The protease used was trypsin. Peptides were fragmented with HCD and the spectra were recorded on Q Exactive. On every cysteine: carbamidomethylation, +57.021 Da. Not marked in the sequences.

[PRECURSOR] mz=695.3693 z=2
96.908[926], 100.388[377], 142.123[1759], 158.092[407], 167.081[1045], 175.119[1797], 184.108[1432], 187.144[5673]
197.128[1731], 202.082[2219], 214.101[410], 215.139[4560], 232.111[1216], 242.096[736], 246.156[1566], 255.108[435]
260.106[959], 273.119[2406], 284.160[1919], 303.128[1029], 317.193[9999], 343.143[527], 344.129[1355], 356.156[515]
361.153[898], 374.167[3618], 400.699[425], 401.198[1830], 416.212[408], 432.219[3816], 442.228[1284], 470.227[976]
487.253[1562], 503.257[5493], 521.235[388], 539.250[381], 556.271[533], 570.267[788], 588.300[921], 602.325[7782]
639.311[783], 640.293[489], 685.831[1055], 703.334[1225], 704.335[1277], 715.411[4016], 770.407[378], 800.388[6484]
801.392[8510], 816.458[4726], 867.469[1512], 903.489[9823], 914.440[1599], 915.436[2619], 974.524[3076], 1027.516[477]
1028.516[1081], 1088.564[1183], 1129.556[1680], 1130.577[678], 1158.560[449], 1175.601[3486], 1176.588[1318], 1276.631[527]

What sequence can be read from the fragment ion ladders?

The neutral mass of the precursor (m/z 695.3693, 2+) is 1388.724 Da.

y ladder as read from the C-terminus, with water plus a proton (19.018) as the base:
y1 175.119: +156.101 = R
y2 246.156: +71.037 = A
y3 317.193: +71.037 = A
y4 432.219: +115.026 = possibly D
y5 503.257: +71.038 = A
y6 602.325: +99.068 = V
y7 715.411: +113.086 = L/I
y8 816.458: +101.047 = T
y9 903.489: +87.031 = S
y10 974.524: +71.035 = A
y11 1088.564: +114.040 = N
y12 1175.601: +87.037 = S
The last y ion falls 214.13 short of MH+, which corresponds to a gap that could be L/I + T

b series from the N-terminal end, starting value H+ (1.007):
b2 215.139: +214.132 = a gap that could be L/I + T
b4 416.212: +201.073 = a gap that could be N + S
b5 487.253: +71.041 = A

The steps fix {214.132}SNASTLVA{115.026}AAR, where a mass stands for residues that they leave open. L is written for L/I.

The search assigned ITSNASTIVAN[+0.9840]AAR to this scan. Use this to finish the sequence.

214.132 = IT (calculated 214.132)
115.026 = N[+0.9840] (calculated 115.027)
Total: 1388.726 Da calculated, 1388.724 Da from the precursor.

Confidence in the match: near certain
What each peak is:
mz,ion
158.092,y(1)-NH3
175.119,y(1)
187.144,a(2)
197.128,b(2)-H2O
202.082,internal SN
215.139,b(2)
246.156,y(2)
255.108,internal SNA-H2O
273.119,internal SNA
284.160,b(3)-H2O
303.128,internal TSN
317.193,y(3)
374.167,internal TSNA
416.212,b(4)
432.219,y(4)
470.227,b(5)-NH3
487.253,b(5)
503.257,y(5)
556.271,b(6)-H2O
588.300,y(12)²⁺
602.325,y(6)
715.411,y(7)
770.407,b(8)-H2O
816.458,y(8)
903.489,y(9)
974.524,y(10)
1088.564,y(11)
1175.601,y(12)